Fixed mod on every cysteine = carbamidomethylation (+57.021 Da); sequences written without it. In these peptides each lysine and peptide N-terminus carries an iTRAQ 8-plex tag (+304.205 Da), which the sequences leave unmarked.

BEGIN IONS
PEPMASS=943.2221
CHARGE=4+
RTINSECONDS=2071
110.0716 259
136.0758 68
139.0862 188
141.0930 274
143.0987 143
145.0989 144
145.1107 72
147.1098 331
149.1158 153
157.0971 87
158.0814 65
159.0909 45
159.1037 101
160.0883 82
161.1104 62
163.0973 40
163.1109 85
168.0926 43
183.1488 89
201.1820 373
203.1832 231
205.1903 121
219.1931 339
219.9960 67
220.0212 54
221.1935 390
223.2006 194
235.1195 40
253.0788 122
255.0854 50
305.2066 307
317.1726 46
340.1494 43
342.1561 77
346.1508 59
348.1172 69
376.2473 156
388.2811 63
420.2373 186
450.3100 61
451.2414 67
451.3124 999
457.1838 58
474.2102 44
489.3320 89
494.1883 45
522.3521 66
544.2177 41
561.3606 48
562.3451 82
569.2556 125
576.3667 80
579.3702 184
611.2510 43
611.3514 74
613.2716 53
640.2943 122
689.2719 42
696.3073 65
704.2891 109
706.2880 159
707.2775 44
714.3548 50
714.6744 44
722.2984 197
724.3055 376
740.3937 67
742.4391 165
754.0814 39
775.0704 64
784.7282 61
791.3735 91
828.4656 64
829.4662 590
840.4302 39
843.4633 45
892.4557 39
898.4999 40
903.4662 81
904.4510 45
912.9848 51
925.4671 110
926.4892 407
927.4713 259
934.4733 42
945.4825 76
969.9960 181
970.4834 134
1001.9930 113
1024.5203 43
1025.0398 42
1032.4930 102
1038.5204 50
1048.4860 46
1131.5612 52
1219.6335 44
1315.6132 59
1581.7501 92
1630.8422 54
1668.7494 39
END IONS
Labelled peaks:
451.3124  y_1+
611.3514  y_2+
740.3937  y_3+
903.4662  y_4+
1032.4930  y_5+
1131.5612  y_6+
1630.8422  y_11+
376.2473  b_1+
489.3320  b_2+
576.3667  b_3+
1001.9930  b_15++
110.0716  imm. H
136.0758  imm. Y
Likeliest peptide: ALSPM[+15.9949]PVCRPECVANHPITTSVEYECK - 90%
Elemental formula: C147[13C]14H261N43[15N]2O50S4
Matched intensity: 18%
Bond coverage: 11 of 26
Source protein: Hemolymph clottable protein (C7M84_016268, A0A423SNE1)
Observed mass: 3768.859 Da
Residues the ladder does not order: P4-N15, P17-S21

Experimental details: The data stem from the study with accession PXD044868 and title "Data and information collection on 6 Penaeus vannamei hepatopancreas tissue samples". organism=Penaeus vannamei. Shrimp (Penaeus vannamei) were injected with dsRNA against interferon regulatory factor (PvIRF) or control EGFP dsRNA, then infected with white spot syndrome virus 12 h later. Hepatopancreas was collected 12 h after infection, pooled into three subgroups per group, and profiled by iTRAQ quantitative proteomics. Experimental condition: material: hepatopancreas; treatment: white spot syndrome virus infection; time: 12 h post infection. Proteins were digested with trypsin. Data acquired on Q Exactive HF.